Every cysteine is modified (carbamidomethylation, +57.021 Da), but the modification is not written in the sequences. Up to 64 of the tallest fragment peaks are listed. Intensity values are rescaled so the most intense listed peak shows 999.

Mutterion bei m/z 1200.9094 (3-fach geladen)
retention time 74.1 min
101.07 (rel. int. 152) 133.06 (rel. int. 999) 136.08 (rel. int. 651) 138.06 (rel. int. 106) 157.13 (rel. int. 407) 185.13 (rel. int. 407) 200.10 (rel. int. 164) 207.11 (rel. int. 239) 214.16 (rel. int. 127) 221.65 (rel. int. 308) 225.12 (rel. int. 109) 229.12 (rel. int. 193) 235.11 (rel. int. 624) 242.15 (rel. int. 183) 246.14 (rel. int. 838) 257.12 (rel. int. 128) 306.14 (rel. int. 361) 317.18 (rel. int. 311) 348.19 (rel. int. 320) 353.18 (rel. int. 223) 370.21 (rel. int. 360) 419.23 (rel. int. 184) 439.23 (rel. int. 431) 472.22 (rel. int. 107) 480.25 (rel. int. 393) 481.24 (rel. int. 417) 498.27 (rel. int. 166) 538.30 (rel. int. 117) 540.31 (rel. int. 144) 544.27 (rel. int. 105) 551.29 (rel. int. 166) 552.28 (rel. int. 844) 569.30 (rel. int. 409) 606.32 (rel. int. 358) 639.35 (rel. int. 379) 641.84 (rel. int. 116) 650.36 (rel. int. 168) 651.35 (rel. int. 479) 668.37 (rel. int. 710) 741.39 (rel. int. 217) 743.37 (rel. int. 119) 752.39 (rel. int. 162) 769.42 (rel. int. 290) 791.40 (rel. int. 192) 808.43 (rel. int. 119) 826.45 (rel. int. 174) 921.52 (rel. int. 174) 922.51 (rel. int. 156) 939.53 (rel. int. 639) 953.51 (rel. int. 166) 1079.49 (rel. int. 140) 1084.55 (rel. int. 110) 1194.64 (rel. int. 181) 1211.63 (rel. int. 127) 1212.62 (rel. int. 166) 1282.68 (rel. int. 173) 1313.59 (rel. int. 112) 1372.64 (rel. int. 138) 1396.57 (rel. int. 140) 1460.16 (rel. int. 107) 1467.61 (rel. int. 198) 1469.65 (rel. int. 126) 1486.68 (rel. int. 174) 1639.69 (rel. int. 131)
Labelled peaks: 133.06 (y_1 +N), 246.14 (y_2 +L), 317.18 (y_3 +A), 480.25 (y_4 +Y), 551.29 (y_5 +A), 242.15 (b_2 +QL), 370.21 (b_3 +Q), 498.27 (b_4 +Q), 569.30 (b_5 +A), 668.37 (b_6 +V), 769.42 (b_7 +T), 826.45 (b_8 +G), 939.53 (b_9 +I), 1211.63 (b_12 +SNA), 1282.68 (b_13 +A), 229.12 (y_2-NH3), 225.12 (b_2-NH3), 353.18 (b_3-NH3), 481.24 (b_4-NH3), 552.28 (b_5-NH3), 650.36 (b_6-H2O), 651.35 (b_6-NH3), 752.39 (b_7-NH3), 808.43 (b_8-H2O), 921.52 (b_9-H2O), 922.51 (b_9-NH3), 1460.16 (b_31-NH3²⁺), 101.07 (a_1), 214.16 (a_2), 157.13 (internal LA-CO), 185.13 (internal LA), 200.10 (internal QA), 207.11 (internal AY-CO), 235.11 (internal AY), 257.12 (internal QQ), 306.14 (internal AYA), 348.19 (internal LAY), 419.23 (internal LAYA), 136.08 (Imm-Y)
Possible sequences:
  QLQQAVTGISNAAQATASDDASQHQGGGGGELAYALN at M+1, probability 90%
PTMs: none | Explained intensity: 74% | Bond coverage: 15 of 36 | Organism: Homo sapiens

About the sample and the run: Organism of origin: Homo sapiens. Sample conditions: material: bladder tissue; method: LC-MS/MS, Q Exactive HF. Fragmentation by HCD.